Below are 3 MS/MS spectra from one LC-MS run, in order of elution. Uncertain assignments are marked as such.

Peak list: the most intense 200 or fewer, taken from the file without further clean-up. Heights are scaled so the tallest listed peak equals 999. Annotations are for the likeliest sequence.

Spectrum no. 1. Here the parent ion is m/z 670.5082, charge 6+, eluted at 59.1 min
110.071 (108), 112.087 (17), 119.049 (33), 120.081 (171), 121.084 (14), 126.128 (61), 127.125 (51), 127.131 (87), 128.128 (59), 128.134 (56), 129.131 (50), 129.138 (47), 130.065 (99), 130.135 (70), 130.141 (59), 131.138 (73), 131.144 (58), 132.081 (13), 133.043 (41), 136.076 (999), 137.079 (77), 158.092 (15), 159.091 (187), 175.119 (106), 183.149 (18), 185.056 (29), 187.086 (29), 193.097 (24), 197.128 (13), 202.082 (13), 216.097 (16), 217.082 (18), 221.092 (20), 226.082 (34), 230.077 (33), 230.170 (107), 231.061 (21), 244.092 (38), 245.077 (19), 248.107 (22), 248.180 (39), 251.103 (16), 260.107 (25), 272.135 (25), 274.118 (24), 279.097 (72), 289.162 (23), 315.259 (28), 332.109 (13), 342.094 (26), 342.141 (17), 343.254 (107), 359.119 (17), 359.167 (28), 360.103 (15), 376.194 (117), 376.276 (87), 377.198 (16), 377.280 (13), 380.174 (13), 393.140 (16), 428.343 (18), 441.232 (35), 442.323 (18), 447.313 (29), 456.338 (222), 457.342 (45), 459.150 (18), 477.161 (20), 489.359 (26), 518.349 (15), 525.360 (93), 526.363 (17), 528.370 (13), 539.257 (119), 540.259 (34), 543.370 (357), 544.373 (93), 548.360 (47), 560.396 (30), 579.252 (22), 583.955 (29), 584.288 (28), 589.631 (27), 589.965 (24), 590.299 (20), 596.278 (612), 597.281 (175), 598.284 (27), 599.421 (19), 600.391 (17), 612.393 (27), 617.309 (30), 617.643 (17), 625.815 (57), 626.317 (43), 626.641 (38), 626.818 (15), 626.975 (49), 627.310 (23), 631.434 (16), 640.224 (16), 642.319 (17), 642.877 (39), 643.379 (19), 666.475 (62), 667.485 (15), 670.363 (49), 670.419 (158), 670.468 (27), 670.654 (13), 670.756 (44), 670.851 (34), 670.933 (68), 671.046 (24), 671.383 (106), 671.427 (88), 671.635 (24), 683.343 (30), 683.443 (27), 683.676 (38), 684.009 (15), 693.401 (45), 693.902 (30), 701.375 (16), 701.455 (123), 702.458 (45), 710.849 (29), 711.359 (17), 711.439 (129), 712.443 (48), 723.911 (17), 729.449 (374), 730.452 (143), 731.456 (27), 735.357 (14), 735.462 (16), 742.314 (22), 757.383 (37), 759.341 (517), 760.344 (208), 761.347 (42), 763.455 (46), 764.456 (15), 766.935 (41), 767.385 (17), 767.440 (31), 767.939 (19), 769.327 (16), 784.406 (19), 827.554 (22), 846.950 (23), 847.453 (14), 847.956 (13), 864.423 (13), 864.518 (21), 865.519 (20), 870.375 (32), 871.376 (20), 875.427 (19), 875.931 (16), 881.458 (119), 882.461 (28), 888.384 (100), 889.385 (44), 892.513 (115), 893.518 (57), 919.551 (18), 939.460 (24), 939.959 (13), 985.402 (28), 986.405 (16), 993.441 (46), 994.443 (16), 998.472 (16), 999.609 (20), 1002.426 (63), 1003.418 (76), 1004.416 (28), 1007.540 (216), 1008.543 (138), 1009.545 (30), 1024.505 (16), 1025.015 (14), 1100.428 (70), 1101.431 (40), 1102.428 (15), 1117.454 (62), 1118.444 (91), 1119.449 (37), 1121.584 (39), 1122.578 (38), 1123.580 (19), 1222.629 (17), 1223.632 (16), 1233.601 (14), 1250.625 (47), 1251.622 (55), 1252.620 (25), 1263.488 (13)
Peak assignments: 110.07 imm H, 112.09 imm R-NH3, 120.08 imm F, 121.08 imm F 13C, 126.13 reporter ion, 127.13 reporter ion, 127.13 reporter ion, 128.13 reporter ion, 128.13 reporter ion, 129.13 reporter ion, 129.14 reporter ion, 130.14 reporter ion, 130.14 reporter ion, 131.14 reporter ion, 131.14 reporter ion, 133.04 imm C(cam), 158.09 y1-NH3+, 159.09 imm W, 175.12 y1+, 230.17 tag ion, 583.96 b13+++, 584.29 b13+++ 13C, 626.64 b14+++, 626.98 b14+++ 13C, 627.31 b14+++ 13C2, 642.32 b9++, 642.88 y9++, 643.38 y9++ 13C, 683.34 b16+++, 683.68 b16+++ 13C, 684.01 b16+++ 13C2, 693.40 y10++, 693.90 y10++ 13C, 710.85 b10++, 757.38 y6+, 766.94 y11++, 767.39 b11++, 767.44 y11++ 13C, 767.94 y11++ 13C2, 846.95 y12++, 847.45 y12++ 13C, 847.96 y12++ 13C2, 875.43 b13++, 875.93 b13++ 13C, 939.46 b14++, 939.96 b14++ 13C, 1024.51 b16++, 1025.02 b16++ 13C
Match: K[+229.1629]EGSSHNWQHITDQIGMFC[+57.0215]FTGLK[+229.1629]PEQVER
Estimated confidence: likely
Next best: [+229.1629]-KEGSSHNWQHITDQIGMFC[+57.0215]FTGLK[+229.1629]PEQVER - long shot
The doubt is over which residue is modified.
Protein's organism: Mus musculus

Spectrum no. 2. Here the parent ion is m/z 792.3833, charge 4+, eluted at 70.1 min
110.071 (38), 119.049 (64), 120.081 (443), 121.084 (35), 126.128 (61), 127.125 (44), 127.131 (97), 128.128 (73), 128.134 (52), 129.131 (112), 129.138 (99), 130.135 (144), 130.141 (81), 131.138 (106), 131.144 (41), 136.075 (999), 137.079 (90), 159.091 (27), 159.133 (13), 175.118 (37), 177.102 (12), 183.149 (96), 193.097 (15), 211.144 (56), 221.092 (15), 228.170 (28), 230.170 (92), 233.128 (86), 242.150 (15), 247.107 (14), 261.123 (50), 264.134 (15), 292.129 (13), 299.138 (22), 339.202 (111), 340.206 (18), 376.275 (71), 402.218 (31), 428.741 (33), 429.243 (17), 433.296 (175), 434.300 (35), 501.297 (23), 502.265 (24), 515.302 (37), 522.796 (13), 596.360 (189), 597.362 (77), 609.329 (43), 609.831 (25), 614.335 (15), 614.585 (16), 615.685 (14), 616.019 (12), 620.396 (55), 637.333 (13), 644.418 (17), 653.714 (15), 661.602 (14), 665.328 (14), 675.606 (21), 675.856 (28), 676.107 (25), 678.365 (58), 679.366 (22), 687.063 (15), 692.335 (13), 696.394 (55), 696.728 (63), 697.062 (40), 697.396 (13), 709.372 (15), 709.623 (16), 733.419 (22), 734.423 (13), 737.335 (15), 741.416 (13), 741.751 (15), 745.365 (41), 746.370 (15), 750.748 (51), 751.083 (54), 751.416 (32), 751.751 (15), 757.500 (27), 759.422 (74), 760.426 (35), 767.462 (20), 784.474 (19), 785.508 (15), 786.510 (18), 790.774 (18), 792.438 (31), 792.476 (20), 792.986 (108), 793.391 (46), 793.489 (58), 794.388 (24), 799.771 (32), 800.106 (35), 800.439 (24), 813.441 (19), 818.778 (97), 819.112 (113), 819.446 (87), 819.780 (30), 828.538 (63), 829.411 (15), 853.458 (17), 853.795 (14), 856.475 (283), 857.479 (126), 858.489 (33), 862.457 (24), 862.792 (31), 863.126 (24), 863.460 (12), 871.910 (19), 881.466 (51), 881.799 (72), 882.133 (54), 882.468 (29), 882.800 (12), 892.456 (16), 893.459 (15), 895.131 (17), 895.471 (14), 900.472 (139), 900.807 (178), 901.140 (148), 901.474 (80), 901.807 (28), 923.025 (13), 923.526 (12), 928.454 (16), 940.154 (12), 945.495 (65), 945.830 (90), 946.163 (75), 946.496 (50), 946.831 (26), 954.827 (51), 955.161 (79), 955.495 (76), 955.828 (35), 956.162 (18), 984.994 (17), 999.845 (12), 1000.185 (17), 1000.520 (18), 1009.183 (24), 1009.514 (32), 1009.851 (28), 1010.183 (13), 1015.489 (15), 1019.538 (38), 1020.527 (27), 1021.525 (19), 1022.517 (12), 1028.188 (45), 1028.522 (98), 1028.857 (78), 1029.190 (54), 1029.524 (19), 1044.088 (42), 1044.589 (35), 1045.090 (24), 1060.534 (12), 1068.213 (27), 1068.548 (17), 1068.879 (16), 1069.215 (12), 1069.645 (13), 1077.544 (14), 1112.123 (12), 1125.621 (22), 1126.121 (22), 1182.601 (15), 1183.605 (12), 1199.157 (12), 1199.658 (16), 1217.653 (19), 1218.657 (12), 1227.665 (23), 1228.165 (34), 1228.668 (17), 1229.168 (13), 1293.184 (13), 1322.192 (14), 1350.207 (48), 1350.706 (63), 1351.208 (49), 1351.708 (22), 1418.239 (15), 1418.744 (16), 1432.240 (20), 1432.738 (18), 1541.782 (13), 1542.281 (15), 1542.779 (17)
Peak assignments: 110.07 imm H, 120.08 imm F, 121.08 imm F 13C, 126.13 reporter ion, 127.13 reporter ion, 127.13 reporter ion, 128.13 reporter ion, 128.13 reporter ion, 129.13 reporter ion, 129.14 reporter ion, 130.14 reporter ion, 130.14 reporter ion, 131.14 reporter ion, 131.14 reporter ion, 136.08 imm Y, 137.08 imm Y 13C, 175.12 y1+, 230.17 tag ion, 402.22 b2+, 515.30 b3+, 678.37 b4+, 679.37 b4+ 13C, 737.34 y5+, 984.99 y15++
Match: [+229.1629]-GDIYFNSGDLLMIDREN[+0.9840]FVYFHDR
Estimated confidence: toss-up
Next best: nothing close

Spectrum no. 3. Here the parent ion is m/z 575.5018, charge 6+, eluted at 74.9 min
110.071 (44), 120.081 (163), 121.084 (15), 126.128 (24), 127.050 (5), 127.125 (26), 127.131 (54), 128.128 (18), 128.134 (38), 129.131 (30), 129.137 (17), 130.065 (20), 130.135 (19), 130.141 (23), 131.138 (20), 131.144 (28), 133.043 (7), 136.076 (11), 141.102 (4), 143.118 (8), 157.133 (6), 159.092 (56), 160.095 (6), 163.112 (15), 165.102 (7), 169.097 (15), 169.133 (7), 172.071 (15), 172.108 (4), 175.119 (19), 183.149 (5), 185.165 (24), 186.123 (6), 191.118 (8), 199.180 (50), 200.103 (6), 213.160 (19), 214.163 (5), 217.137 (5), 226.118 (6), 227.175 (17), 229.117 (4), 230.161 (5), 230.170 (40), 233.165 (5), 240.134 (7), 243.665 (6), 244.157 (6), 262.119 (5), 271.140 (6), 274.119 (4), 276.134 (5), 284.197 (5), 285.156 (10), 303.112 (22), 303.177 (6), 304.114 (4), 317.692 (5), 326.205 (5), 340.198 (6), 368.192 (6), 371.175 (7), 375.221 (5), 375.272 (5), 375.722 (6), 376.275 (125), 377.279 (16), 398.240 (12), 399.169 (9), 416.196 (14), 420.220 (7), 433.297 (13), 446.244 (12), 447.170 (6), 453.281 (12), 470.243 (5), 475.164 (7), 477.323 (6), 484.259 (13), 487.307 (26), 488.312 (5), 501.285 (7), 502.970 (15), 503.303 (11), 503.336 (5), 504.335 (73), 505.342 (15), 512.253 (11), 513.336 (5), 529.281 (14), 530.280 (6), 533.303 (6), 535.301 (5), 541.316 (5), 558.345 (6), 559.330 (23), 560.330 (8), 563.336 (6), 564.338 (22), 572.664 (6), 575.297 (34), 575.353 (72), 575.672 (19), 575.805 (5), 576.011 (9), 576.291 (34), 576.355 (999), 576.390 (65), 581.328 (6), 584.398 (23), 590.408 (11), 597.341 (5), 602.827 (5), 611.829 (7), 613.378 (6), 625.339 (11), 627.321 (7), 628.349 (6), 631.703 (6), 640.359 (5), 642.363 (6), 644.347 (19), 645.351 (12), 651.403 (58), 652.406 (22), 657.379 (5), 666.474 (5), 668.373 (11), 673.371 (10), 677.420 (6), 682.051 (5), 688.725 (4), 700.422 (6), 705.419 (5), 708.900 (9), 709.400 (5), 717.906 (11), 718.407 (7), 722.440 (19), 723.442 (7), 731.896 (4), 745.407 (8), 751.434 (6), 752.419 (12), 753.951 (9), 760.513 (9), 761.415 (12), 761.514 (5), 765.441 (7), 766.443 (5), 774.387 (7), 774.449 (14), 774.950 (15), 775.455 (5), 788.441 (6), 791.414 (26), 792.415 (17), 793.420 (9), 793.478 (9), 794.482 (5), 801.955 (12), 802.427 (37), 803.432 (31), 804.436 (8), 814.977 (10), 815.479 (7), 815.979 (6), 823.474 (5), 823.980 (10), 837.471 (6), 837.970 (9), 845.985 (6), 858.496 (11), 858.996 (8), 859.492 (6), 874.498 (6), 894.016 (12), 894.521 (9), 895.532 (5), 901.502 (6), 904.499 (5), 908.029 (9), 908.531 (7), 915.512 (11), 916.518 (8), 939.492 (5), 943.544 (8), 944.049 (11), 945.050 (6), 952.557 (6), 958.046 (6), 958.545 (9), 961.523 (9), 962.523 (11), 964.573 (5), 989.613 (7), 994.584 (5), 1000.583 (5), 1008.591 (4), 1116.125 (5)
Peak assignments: 110.07 imm H, 120.08 imm F, 121.08 imm F 13C, 126.13 reporter ion, 127.13 reporter ion, 127.13 reporter ion, 128.13 reporter ion, 128.13 reporter ion, 129.13 reporter ion, 129.14 reporter ion, 130.14 reporter ion, 130.14 reporter ion, 131.14 reporter ion, 131.14 reporter ion, 199.18 a2+, 227.18 b2+, 230.17 tag ion, 240.13 internal-PAA, 244.16 y2-NH3++, 271.14 internal-AAQ, 284.20 b3+, 285.16 internal-LGN, 303.11 internal-GNM, 304.11 internal-GNM 13C, 317.69 y3-NH3++, 326.21 y3++, 368.19 internal-PAAQ, 376.28 y1+, 377.28 y1+ 13C, 398.24 b4+, 416.20 internal-LGNM, 487.31 y2-NH3+, 488.31 y2-NH3+ 13C, 501.29 a5+, 504.34 y2+, 505.34 y2+ 13C, 512.25 b5-NH3+, 529.28 b5+, 530.28 b5+ 13C, 572.66 p-NH3^6, 625.34 b6-NH3+, 642.36 b6+, 651.40 y3+, 652.41 y3+ 13C, 705.42 y4-NH3+, 722.44 y4+, 723.44 y4+ 13C, 793.48 y5+, 794.48 y5+ 13C
Match: LLGNMIVIVLGHHLGK[+229.1629]DFTPAAQAAFQK[+229.1629]
Estimated confidence: very likely
Next best: nothing close
Mods: a TMT 6/10/11-plex tag on K16 and a TMT 6/10/11-plex tag on K28; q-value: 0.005; Residues whose order the peaks leave open: V7-Q23

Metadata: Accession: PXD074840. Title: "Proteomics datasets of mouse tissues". The biological source of the sample is Mus musculus. The sample: strain: C57BL/6N; sex: male and female mixed in TMT set. Cleaved with trypsin. Instrument = Orbitrap Exploris 240; fragmentation = HCD.